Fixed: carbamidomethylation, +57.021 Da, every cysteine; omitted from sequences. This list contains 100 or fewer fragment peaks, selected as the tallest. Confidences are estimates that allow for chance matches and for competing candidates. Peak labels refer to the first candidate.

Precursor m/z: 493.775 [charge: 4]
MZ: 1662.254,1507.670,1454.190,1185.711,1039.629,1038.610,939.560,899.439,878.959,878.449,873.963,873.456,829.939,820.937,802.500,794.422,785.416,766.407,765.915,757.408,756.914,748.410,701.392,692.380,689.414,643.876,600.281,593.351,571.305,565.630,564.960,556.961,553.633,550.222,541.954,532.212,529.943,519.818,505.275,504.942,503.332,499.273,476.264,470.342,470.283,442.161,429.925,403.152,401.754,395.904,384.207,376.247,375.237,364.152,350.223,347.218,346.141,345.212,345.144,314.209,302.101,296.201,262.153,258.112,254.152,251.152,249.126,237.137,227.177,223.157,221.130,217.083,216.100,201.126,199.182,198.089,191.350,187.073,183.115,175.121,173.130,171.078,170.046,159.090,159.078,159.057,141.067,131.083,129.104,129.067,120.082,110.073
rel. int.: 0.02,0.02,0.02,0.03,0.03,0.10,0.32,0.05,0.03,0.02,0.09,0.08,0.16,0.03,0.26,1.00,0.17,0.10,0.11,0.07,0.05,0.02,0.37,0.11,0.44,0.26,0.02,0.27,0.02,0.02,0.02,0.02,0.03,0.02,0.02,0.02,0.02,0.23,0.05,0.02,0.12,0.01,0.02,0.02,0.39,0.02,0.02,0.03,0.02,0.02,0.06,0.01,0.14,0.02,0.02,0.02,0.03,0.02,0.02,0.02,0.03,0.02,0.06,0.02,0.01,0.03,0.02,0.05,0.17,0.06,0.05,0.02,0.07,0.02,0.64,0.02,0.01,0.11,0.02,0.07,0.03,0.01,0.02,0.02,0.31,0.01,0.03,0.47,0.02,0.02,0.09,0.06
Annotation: y13(2+) (794.422), a2 (199.182), int(SA-28) (131.083), y5 (689.414), y7(2+) (470.283), y11(2+) (701.392), y7 (939.560), int(SA) (159.078), y9(2+) (593.351), y6 (802.500), y10(2+) (643.876), y8(2+) (519.818), b2 (227.177), y13-18(2+) (785.416), y14(2+) (829.939), y3 (375.237), y4 (503.332), y11-18(2+) (692.380), y12(2+) (765.915), int(GE) (187.073), imm. F (120.082), y15(2+)+i (873.963), y15(2+) (873.456), y12-17(2+) (757.408), int(SAG) (216.100), y1 (175.121), int(FVH) (384.207), int(HI-28) (223.157), y2 (262.153), imm. H (110.073), int(VH) (237.137), int(TF-28) (221.130), y12-18(2+) (756.914), int(HI) (251.152), y14-18(2+) (820.937), int(GEDT) (403.152), int(DTF-18) (346.141), int(LS-28) (173.130), int(SA-18) (141.067), int(GED) (302.101), y9 (1185.711), y14(3+) (553.633), int(DT) (217.083), b3 (314.209), int(TF) (249.126), int(AGE) (258.112), int(DTF) (364.152), y13(3+) (529.943), int(LS) (201.126), int(LS-18) (183.115), y6(2+) (401.754), int(AG) (129.067), int(VHI) (350.223), y5(2+) (345.212), imm. W (159.090), b6 (571.305), int(SAGE) (345.144), int(SAG-18) (198.089), y9(3+) (395.904), b3-18 (296.201)
Candidate: LLSAGEDTFVHIWKLSR - 99%
Calculated mass: 1971.0578 Da
Protein: WD repeat-containing protein 54 (WDR54, Q9H977)
Location: 267-283
Order not shown by the fragments: none

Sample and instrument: Organism of origin: Homo sapiens. Enzyme used for proteolysis: trypsin. The spectra were recorded with HCD fragmentation.